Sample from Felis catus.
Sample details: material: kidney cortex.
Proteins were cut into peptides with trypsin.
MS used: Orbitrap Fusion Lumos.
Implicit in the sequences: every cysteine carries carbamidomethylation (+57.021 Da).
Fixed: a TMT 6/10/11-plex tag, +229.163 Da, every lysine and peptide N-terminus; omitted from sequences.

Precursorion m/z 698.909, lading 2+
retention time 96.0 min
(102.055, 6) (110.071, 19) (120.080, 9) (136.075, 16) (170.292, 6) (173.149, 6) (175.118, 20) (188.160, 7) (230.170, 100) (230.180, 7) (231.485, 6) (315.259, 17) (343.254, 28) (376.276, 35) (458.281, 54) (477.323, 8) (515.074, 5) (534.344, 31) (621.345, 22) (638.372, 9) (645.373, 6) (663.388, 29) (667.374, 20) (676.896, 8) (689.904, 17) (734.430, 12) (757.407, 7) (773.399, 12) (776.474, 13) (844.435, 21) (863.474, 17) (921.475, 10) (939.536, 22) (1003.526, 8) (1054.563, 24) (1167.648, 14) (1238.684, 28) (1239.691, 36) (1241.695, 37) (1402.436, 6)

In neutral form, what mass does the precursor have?
Evaluating 2 × (m/z − 1.00728) gives 1395.803 Da.

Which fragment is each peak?
- y_1+, 376.276
- y_2+, 477.323
- y_3+, 534.344
- y_4+, 663.388
- y_5+, 776.474
- y_6+, 939.536
- y_7+, 1054.563
- b_1+, 343.254
- b_2+, 458.281
- b_3+, 621.345
- b_4+, 734.430
- b_5+, 863.474
- y_4-H2O+, 645.373
- b_7-H2O+, 1003.526
- a_1+, 315.259
- precursor-H2O++, 689.904
- imm(E), 102.055
- imm(Y), 136.075
- whole tag, 230.170

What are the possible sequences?
LN[Deamidated]YIEGTK (prob. 99%)

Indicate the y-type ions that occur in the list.
y1, y2, y3, y4, y5, y6 and y7.

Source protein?
Cytosolic non-specific dipeptidase (CNDP2, A0ABI7X4T6), residues 454 to 461.